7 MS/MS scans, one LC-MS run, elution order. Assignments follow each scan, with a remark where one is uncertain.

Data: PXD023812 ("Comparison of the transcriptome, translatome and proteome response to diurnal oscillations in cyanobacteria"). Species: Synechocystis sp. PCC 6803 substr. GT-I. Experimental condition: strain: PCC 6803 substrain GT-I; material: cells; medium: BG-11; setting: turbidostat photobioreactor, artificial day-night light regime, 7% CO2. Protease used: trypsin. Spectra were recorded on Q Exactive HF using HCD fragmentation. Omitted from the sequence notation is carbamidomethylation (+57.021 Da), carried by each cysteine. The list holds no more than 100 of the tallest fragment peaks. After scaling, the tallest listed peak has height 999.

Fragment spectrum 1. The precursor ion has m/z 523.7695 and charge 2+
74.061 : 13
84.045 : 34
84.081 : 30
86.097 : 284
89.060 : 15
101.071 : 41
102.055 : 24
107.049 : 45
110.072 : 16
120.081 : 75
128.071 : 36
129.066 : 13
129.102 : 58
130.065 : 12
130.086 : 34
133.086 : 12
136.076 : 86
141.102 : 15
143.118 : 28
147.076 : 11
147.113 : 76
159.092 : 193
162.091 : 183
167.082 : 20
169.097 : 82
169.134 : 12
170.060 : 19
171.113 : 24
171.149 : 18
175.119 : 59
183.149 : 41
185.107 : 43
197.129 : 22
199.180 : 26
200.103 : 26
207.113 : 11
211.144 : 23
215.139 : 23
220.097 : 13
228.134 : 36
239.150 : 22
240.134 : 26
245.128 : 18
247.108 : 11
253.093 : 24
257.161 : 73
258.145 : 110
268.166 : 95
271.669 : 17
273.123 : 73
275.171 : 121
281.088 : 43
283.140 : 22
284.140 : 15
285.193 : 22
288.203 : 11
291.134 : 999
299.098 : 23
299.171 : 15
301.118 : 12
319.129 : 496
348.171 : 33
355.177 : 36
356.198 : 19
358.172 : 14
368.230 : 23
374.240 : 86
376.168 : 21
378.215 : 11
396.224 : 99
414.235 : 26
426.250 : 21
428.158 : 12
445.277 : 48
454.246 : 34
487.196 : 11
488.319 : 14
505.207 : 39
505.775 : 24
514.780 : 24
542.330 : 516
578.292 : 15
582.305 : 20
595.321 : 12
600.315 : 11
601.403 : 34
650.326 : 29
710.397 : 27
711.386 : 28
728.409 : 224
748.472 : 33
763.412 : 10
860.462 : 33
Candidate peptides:
1. (+26)-EYWPAVQK, probability 0.85
Precursor mass error: +1.1 ppm | Intensity explained: 69% | Bonds covered: 6 of 7 | Precursor neutral mass: 1045.524 Da
Matched peaks: 147.113 (y1); 275.171 (y2); 374.240 (y3); 445.277 (y4); 542.330 (y5); 271.669 (y5²⁺); 728.409 (y6); 319.129 (b2); 505.207 (b3); 129.102 (y1-H2O); 130.086 (y1-NH3); 257.161 (y2-H2O); 258.145 (y2-NH3); 711.386 (y6-NH3); 356.198 (y6-NH3²⁺); 301.118 (b2-H2O); 487.196 (b3-H2O); 128.071 (a1); 291.134 (a2); 141.102 (internal PA-CO); 143.118 (internal AV-CO); 169.097 (internal PA); 171.113 (internal AV); 228.134 (internal VQ); 268.166 (internal PAV); 284.140 (internal WP); 299.171 (internal AVQ); 355.177 (internal WPA); 396.224 (internal PAVQ); 454.246 (internal WPAV); 84.045 (imm(E-H2O)); 84.081 (imm(K-NH3)); 101.071 (imm(Q)); 102.055 (imm(E)); 136.076 (imm(Y)); 159.092 (imm(W))

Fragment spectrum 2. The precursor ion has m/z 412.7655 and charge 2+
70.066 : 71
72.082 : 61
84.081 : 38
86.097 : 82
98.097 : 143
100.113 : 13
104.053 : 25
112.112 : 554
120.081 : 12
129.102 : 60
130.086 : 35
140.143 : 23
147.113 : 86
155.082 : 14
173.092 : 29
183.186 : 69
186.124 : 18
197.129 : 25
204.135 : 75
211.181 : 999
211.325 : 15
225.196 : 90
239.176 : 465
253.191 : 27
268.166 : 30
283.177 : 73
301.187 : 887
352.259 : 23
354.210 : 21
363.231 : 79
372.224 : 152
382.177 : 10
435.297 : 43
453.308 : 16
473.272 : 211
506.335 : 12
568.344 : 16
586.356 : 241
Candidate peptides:
1. (+26)-VLITAPGK, probability 0.85
Precursor mass error: -0.4 ppm | Intensity explained: 79% | Bonds covered: 6 of 7 | Precursor neutral mass: 823.516 Da
Matched peaks: 147.113 (y1); 204.135 (y2); 301.187 (y3); 372.224 (y4); 473.272 (y5); 586.356 (y6); 239.176 (b2); 352.259 (b3); 453.308 (b4); 129.102 (y1-H2O); 130.086 (y1-NH3); 186.124 (y2-H2O); 283.177 (y3-H2O); 568.344 (y6-H2O); 435.297 (b4-H2O); 506.335 (b5-H2O); 98.097 (a1); 211.181 (a2); 155.082 (internal PG); 173.092 (internal TA); 70.066 (imm(P)); 72.082 (imm(V)); 84.081 (imm(K-NH3)); 86.097 (imm(L/I))

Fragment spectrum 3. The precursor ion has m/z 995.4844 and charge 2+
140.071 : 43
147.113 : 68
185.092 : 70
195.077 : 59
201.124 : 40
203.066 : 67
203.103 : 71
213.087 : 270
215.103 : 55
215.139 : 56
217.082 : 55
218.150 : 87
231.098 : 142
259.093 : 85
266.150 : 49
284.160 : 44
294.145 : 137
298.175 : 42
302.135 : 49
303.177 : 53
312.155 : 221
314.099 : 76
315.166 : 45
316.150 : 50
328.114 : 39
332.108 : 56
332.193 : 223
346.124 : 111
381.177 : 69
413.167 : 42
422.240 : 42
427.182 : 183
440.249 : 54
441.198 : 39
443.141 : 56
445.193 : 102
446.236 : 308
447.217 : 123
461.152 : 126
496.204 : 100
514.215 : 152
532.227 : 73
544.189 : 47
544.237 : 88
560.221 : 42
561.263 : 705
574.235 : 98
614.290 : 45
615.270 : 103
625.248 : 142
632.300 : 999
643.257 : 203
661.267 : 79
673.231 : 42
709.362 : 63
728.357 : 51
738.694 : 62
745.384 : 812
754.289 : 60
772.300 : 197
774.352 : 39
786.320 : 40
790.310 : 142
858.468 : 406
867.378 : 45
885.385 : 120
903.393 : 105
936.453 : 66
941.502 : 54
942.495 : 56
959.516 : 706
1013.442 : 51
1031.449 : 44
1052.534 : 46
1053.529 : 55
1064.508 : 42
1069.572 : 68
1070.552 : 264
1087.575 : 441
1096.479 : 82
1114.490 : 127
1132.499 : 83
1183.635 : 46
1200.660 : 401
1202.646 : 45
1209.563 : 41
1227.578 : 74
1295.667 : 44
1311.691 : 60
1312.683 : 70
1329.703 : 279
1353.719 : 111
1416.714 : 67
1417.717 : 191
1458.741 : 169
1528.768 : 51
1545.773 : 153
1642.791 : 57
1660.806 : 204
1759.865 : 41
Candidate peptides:
1. ETVDSEELQTLLANN(deam)NAK, probability 0.65
2. ETVDSEELQTLLAN(deam)NNAK, probability 0.35
The doubt is over which residue is modified.
Precursor neutral mass: 1988.954 Da
Matched peaks under the best match: 147.113 (y1); 218.150 (y2); 332.193 (y3); 447.217 (y4); 561.263 (y5); 632.300 (y6); 745.384 (y7); 858.468 (y8); 959.516 (y9); 1087.575 (y10); 1200.660 (y11); 1329.703 (y12); 1458.741 (y13); 1545.773 (y14); 1660.806 (y15); 1759.865 (y16); 231.098 (b2); 445.193 (b4); 532.227 (b5); 661.267 (b6); 790.310 (b7); 903.393 (b8); 1031.449 (b9); 1132.499 (b10); 201.124 (y2-NH3); 315.166 (y3-NH3); 544.237 (y5-NH3); 615.270 (y6-NH3); 728.357 (y7-NH3); 941.502 (y9-H2O); 942.495 (y9-NH3); 1069.572 (y10-H2O); 1070.552 (y10-NH3); 1183.635 (y11-NH3); 1311.691 (y12-H2O); 1312.683 (y12-NH3); 1642.791 (y15-H2O); 213.087 (b2-H2O); 312.155 (b3-H2O); 427.182 (b4-H2O); 514.215 (b5-H2O); 643.257 (b6-H2O); 772.300 (b7-H2O); 885.385 (b8-H2O); 1013.442 (b9-H2O); 1114.490 (b10-H2O); 1227.578 (b11-H2O); 203.103 (a2); 203.066 (internal DS); 215.103 (internal VD); 215.139 (internal TL); 217.082 (internal SE); 259.093 (internal EE); 302.135 (internal VDS); 314.099 (internal DSE-H2O); 316.150 (internal TVD); 328.114 (internal SEE-H2O); 332.108 (internal DSE); 346.124 (internal SEE); 461.152 (internal DSEE)

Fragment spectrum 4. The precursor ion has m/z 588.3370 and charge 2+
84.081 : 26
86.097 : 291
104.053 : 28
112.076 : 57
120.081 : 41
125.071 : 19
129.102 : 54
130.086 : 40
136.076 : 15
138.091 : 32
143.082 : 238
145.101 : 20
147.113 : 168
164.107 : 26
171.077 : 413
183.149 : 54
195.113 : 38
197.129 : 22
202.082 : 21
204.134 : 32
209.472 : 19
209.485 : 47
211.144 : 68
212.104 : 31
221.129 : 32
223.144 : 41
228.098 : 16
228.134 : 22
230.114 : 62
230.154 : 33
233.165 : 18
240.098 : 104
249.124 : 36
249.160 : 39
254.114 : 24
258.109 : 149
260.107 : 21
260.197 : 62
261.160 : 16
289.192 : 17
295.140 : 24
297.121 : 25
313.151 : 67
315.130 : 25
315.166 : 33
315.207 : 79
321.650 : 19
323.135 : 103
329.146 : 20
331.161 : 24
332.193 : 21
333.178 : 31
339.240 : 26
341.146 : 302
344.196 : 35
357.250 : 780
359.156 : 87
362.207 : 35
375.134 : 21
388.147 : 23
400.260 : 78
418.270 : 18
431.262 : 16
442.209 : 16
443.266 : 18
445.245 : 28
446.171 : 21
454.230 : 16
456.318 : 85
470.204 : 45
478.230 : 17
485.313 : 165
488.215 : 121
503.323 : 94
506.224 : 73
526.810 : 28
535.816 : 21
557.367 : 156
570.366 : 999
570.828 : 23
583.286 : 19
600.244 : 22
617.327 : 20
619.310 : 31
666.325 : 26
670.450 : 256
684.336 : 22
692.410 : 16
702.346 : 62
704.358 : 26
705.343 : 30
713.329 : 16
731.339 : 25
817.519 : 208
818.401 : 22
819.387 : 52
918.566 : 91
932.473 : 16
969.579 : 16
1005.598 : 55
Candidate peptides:
1. (+26)-SGSTFITVPLK, probability 0.85
Precursor mass error: -0.3 ppm | Intensity explained: 60% | Bonds covered: 9 of 10 | Precursor neutral mass: 1174.659 Da
Matched peaks: 147.113 (y1); 260.197 (y2); 357.250 (y3); 456.318 (y4); 557.367 (y5); 670.450 (y6); 817.519 (y7); 918.566 (y8); 1005.598 (y9); 171.077 (b2); 258.109 (b3); 359.156 (b4); 506.224 (b5); 619.310 (b6); 129.102 (y1-H2O); 130.086 (y1-NH3); 339.240 (y3-H2O); 400.260 (y7-H2O²⁺); 240.098 (b3-H2O); 341.146 (b4-H2O); 488.215 (b5-H2O); 702.346 (b7-H2O); 143.082 (a2); 230.114 (a3); 331.161 (a4); 478.230 (a5); 183.149 (internal PL-CO); 197.129 (internal VP); 211.144 (internal PL); 221.129 (internal TF-CO); 233.165 (internal FI-CO); 249.124 (internal TF); 261.160 (internal FI); 344.196 (internal TFI-H2O); 362.207 (internal TFI); 84.081 (imm(K-NH3)); 86.097 (imm(L/I)); 120.081 (imm(F))

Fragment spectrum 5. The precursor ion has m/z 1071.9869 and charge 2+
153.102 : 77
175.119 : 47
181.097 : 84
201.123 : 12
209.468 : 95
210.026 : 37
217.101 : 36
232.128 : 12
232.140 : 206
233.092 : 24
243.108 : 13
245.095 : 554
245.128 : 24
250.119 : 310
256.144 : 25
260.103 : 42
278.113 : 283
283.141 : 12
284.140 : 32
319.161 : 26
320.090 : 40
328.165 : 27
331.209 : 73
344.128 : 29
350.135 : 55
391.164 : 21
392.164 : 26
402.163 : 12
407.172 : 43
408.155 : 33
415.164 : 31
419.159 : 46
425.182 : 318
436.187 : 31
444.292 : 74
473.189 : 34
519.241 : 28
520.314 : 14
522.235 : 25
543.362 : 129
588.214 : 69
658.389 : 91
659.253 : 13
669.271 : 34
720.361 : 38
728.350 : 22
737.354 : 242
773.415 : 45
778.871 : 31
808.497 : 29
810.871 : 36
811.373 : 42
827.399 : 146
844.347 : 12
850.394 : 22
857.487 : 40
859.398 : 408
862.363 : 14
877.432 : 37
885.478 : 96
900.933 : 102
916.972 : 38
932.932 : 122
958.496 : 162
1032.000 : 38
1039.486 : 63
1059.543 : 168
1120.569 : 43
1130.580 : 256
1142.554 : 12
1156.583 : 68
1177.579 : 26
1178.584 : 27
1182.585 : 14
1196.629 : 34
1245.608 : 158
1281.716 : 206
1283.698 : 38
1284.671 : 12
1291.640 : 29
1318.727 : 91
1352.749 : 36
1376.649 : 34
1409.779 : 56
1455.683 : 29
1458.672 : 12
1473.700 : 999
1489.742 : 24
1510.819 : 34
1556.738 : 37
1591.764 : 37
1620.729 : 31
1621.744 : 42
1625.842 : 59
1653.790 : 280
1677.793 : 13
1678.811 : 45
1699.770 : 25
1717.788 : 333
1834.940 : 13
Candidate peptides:
1. NYFPM(ox)PMDATGQDDVLVGR with an M+1 precursor, probability 0.99
Intensity explained: 77% | Bonds covered: 16 of 18 | Precursor neutral mass: 2141.959 Da (M+1 peak)
Matched peaks: 175.119 (y1); 232.140 (y2); 331.209 (y3); 444.292 (y4); 543.362 (y5); 658.389 (y6); 773.415 (y7); 958.496 (y9); 1059.543 (y10); 1130.580 (y11); 1245.608 (y12); 1376.649 (y13); 1473.700 (y14); 737.354 (y14²⁺); 1620.729 (y15); 810.871 (y15²⁺); 1717.788 (y16); 859.398 (y16²⁺); 932.932 (y17²⁺); 278.113 (b2); 425.182 (b3); 522.235 (b4); 669.271 (b5); 1455.683 (y14-H2O); 728.350 (y14-H2O²⁺); 1556.738 (y15-CH4SO); 778.871 (y15-CH4SO²⁺); 1653.790 (y16-CH4SO); 1699.770 (y16-H2O); 827.399 (y16-CH4SO²⁺); 850.394 (y16-H2O²⁺); 900.933 (y17-CH4SO²⁺); 260.103 (b2-H2O); 407.172 (b3-H2O); 408.155 (b3-NH3); 250.119 (a2); 1039.486 (p-CH4SO²⁺); 217.101 (internal PM(ox)-CO); 245.095 (internal PM(ox)); 245.128 (internal FP); 344.128 (internal PMD); 392.164 (internal FPM(ox)); 402.163 (internal TGQD); 415.164 (internal PMDA); 419.159 (internal MDAT); 473.189 (internal PM(ox)PM); 588.214 (internal PM(ox)PMD); 659.253 (internal PM(ox)PMDA); 811.373 (y15²⁺ M+1); 1621.744 (y15 M+1)

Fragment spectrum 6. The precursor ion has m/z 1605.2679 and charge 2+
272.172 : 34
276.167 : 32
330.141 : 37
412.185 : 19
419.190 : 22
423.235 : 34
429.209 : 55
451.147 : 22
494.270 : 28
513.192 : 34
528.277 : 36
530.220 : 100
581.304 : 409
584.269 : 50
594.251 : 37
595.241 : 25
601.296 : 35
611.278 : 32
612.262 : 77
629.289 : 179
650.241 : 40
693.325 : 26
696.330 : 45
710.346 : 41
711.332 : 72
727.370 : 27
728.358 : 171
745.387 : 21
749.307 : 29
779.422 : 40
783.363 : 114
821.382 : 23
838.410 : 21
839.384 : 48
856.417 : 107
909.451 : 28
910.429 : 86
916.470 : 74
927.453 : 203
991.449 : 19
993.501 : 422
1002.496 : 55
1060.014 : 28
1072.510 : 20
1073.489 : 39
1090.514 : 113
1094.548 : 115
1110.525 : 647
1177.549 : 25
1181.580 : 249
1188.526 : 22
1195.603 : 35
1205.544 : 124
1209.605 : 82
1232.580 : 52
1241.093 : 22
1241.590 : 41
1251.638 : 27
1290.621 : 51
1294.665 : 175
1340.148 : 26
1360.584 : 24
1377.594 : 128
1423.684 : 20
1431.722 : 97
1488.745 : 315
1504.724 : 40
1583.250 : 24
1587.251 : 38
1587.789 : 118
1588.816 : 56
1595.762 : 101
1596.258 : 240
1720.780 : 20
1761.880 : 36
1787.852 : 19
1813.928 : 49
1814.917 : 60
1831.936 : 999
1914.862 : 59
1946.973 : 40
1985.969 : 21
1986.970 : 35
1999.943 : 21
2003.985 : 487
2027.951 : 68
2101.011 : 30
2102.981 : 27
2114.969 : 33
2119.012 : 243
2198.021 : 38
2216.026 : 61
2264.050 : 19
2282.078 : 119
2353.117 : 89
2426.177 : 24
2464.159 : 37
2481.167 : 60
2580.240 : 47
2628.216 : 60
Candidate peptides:
1. AESNQVVQAYN(deam)GDPFVGHLSTPISDSAFTR with an M+1 precursor, probability 0.90
Intensity explained: 82% | Bonds covered: 22 of 29 | Precursor neutral mass: 3208.521 Da (M+1 peak)
Matched peaks: 276.167 (y2); 423.235 (y3); 494.270 (y4); 581.304 (y5); 696.330 (y6); 783.363 (y7); 993.501 (y9); 1094.548 (y10); 1181.580 (y11); 1294.665 (y12); 1431.722 (y13); 1488.745 (y14); 1831.936 (y17); 916.470 (y17²⁺); 1946.973 (y18); 2003.985 (y19); 1002.496 (y19²⁺); 2119.012 (y20); 1060.014 (y20²⁺); 2282.078 (y21); 2353.117 (y22); 2481.167 (y23); 1241.093 (y23²⁺); 2580.240 (y24); 1290.621 (y24²⁺); 1340.148 (y25²⁺); 1504.724 (y28²⁺); 530.220 (b5); 629.289 (b6); 728.358 (b7); 856.417 (b8); 927.453 (b9); 1090.514 (b10); 1205.544 (b11); 1377.594 (b13); 1720.780 (b16); 1914.862 (b18); 2027.951 (b19); 2114.969 (b20); 2216.026 (b21); 2426.177 (b23); 2628.216 (b25); 1813.928 (y17-H2O); 1814.917 (y17-NH3); 1985.969 (y19-H2O); 1986.970 (y19-NH3); 2101.011 (y20-H2O); 2264.050 (y21-H2O); 2464.159 (y23-NH3); 1232.580 (y23-NH3²⁺); 513.192 (b5-NH3); 611.278 (b6-H2O); 612.262 (b6-NH3); 710.346 (b7-H2O); 711.332 (b7-NH3); 838.410 (b8-H2O); 839.384 (b8-NH3); 909.451 (b9-H2O); 910.429 (b9-NH3); 1072.510 (b10-H2O); 1073.489 (b10-NH3); 1188.526 (b11-NH3); 2198.021 (b21-H2O); 601.296 (a6); 1177.549 (a11); 1999.943 (a19); 1595.762 (p-H2O²⁺); 1596.258 (p-NH3²⁺); 330.141 (internal SNQ); 429.209 (internal SNQV); 451.147 (internal YN(deam)GD); 1241.590 (y23²⁺ M+1)

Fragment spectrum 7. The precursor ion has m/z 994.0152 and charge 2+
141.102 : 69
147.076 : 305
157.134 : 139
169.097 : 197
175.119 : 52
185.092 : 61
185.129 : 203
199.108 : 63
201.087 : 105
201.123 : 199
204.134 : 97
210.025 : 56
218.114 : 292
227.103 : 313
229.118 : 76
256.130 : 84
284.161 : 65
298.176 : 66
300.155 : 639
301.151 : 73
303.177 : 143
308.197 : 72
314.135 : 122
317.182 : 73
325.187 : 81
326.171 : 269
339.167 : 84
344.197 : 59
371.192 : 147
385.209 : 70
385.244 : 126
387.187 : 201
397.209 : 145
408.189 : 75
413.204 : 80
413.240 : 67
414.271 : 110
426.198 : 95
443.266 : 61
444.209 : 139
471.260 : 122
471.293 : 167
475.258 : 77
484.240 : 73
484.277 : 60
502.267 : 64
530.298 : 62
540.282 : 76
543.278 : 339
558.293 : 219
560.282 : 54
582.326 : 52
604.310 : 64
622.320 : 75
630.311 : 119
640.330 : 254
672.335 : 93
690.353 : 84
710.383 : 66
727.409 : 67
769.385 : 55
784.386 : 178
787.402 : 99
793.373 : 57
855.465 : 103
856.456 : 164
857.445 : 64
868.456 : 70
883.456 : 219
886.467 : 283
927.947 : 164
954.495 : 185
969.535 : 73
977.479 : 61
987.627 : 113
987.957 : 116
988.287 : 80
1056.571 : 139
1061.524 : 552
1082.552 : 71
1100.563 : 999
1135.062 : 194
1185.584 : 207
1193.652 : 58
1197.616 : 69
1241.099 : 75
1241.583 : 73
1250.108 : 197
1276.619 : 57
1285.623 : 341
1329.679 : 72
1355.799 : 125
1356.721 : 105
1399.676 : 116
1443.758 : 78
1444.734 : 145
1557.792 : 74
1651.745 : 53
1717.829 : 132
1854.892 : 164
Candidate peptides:
1. FVPASTSPVPPLYSPEVAQ with an M+1 precursor, probability 0.99
Intensity explained: 40% | Bonds covered: 11 of 18 | Precursor neutral mass: 1986.016 Da (M+1 peak)
Matched peaks: 147.076 (y1); 218.114 (y2); 317.182 (y3); 543.278 (y5); 630.311 (y6); 793.373 (y7); 1100.563 (y10); 344.197 (b3); 502.267 (b5); 690.353 (b7); 787.402 (b8); 886.467 (b9); 1193.652 (b12); 1356.721 (b13); 1443.758 (b14); 201.087 (y2-NH3); 300.155 (y3-NH3); 1082.552 (y10-H2O); 672.335 (b7-H2O); 769.385 (b8-H2O); 868.456 (b9-H2O); 256.130 (internal PAS); 284.161 (internal SPV); 308.197 (internal PPL); 314.135 (internal SPE); 326.171 (internal PEV); 385.209 (internal TSPV); 397.209 (internal PEVA); 413.204 (internal SPEV); 444.209 (internal PASTS); 471.260 (internal PPLY); 558.293 (internal PPLYS)